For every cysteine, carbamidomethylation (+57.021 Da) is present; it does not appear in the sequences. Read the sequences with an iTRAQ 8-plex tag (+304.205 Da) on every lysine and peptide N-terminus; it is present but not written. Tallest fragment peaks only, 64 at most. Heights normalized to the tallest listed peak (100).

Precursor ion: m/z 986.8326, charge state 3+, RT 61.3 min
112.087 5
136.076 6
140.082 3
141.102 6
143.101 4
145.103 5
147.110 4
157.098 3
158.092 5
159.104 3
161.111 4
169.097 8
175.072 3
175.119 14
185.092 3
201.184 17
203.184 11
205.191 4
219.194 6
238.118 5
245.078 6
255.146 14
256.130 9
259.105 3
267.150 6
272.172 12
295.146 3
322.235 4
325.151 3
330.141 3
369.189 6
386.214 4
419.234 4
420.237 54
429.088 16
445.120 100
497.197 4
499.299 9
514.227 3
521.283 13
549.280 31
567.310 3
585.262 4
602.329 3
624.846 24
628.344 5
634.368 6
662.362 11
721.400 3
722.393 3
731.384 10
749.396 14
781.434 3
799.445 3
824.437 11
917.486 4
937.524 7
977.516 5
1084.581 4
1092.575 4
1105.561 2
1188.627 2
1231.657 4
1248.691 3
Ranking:
* DELSPASSGNAVYDFFIGRELNPR, probability 90%
Precursor error: -2.2 ppm
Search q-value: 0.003
Order not shown by the fragments: P5-A6, S7-D14, F15-R19
Assignments:
m/z 420.237: b1
m/z 549.280: b2
m/z 624.846: y10 2+
m/z 749.396: b4
m/z 175.119: y1
m/z 255.146: y2-NH3
m/z 521.283: a2
m/z 272.172: y2
m/z 824.437: y7-NH3
m/z 662.362: b3
m/z 731.384: b4-H2O
m/z 499.299: y4
m/z 256.130: internal-SPA
m/z 169.097: internal-PA
m/z 937.524: y8-NH3
m/z 141.102: internal-PA-CO
m/z 634.368: a3
m/z 267.150: internal-FF-CO
m/z 136.076: immonium Y
m/z 369.189: y3-NH3
m/z 112.087: immonium R-NH3
m/z 158.092: y1-NH3
m/z 628.344: y5
m/z 238.118: internal-SPA-H2O
m/z 917.486: b6
m/z 386.214: y3
m/z 1084.581: y9-NH3
m/z 1231.657: y10-NH3
m/z 295.146: internal-FF
m/z 721.400: a4
m/z 514.227: internal-PASSGN
m/z 157.098: internal-SP-CO
m/z 330.141: internal-SGNA
m/z 259.105: internal-SGN
m/z 1248.691: y10
m/z 185.092: internal-SP
m/z 175.072: internal-SS
m/z 1105.561: y20 2+

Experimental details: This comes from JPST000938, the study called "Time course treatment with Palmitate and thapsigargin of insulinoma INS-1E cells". organism=Rattus rattus. Proteins were subjected to digestion with trypsin. Recorded with HCD fragmentation (instrument: LTQ Orbitrap Velos).